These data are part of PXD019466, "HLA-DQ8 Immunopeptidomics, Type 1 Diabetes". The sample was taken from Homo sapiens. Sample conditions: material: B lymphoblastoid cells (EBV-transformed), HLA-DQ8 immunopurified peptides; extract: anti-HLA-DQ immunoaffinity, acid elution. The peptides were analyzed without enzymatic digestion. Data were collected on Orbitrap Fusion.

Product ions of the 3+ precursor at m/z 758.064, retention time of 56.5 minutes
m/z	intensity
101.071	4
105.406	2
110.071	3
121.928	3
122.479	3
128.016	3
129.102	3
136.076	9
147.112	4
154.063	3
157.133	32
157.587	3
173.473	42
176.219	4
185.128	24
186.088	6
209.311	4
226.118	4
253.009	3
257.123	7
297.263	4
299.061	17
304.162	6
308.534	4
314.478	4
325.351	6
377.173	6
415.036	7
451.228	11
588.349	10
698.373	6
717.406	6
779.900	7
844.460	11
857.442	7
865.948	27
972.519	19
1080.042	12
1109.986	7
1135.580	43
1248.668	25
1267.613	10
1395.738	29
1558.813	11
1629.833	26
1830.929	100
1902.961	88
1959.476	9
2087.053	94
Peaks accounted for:
  1902.961 y16
  1135.580 y9
  157.133 a2
  1395.738 y11
  865.948 y14++
  1629.833 y13
  1248.668 y10
  185.128 b2
  972.519 y8
  1080.042 y19++
  844.460 y7
  1558.813 y12
  588.349 y5
  136.076 imm Y
  257.123 QQ internal
  857.442 y14-NH3++
  779.900 y12++
  698.373 y11++
  186.088 GQ internal
  101.071 imm Q
  147.112 y1
  129.102 y1-H2O
Peptide: LAGQATTAYFLYQQQGRLDK
Confidence: 99%
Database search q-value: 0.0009; Protein match: HLA class II histocompatibility antigen gamma chain (CD74, P04233); Location: 61-80; Neutral mass: 2271.170 Da